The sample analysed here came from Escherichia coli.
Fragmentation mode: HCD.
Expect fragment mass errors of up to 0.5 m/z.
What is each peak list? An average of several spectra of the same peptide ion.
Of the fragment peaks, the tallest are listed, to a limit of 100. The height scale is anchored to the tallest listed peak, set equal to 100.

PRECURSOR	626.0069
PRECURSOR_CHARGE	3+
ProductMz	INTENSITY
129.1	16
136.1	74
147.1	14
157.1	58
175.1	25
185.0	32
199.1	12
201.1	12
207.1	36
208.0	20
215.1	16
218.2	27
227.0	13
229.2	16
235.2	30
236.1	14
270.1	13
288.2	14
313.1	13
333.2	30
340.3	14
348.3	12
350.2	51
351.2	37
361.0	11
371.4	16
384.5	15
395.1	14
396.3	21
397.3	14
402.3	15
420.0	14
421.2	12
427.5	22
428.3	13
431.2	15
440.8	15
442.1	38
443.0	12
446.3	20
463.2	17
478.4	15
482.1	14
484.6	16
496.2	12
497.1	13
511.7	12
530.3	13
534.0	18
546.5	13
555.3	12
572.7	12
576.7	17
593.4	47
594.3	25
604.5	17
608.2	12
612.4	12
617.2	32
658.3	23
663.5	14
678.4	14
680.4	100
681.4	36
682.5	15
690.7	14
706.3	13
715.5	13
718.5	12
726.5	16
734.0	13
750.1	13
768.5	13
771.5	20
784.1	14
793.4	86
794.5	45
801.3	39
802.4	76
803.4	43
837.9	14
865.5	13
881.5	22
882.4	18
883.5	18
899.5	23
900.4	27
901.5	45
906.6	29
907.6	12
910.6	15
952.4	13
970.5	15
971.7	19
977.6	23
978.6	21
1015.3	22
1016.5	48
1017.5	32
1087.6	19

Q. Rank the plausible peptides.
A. AIQELGTGEALISFLDAK
Assignment confidence: 0.99
Other possibilities: none close

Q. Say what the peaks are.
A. 147.1 = y1, 157.1 = a2, 201.1 = y2-NH3, 218.2 = y2, 333.2 = y3, 446.3 = y4, 555.3 = b5, 593.4 = y5, 612.4 = b6, 680.4 = y6, 681.4 = y6+i, 793.4 = y7, 794.5 = y7+i, 865.5 = b17²⁺, 881.5 = b9-H2O, 899.5 = b9, 906.6 = y8, 907.6 = y8+i, 970.5 = b10, 977.6 = y9

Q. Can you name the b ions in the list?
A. b5, b6, b9, b10 and b17.